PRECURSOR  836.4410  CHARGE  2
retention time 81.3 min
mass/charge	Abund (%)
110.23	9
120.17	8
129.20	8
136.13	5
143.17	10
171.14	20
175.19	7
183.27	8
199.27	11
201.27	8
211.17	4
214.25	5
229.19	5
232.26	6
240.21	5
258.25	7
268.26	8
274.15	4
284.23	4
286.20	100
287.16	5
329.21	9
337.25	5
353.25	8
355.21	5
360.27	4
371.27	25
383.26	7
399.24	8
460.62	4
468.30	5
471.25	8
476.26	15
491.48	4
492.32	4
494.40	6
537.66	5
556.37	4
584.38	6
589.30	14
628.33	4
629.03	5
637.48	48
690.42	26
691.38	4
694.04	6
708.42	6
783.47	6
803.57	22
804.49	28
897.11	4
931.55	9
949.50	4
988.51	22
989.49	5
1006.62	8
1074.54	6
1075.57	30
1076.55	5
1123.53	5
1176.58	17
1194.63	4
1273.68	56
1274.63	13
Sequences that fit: no confident match
Precursor neutral mass: 1670.867 Da

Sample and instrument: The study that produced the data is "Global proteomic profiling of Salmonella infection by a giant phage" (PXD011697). The sample is from Salmonella phage SPN3US. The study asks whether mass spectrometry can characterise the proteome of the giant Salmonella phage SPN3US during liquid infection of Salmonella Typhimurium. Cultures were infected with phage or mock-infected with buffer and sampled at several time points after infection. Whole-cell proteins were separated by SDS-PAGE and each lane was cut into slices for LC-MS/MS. The sample: material: cells; medium: M9CA medium with glucose. The digesting enzyme was trypsin. Spectra were acquired on Orbitrap Fusion Lumos. Fragment masses are of low resolution, good to about 0.5 m/z.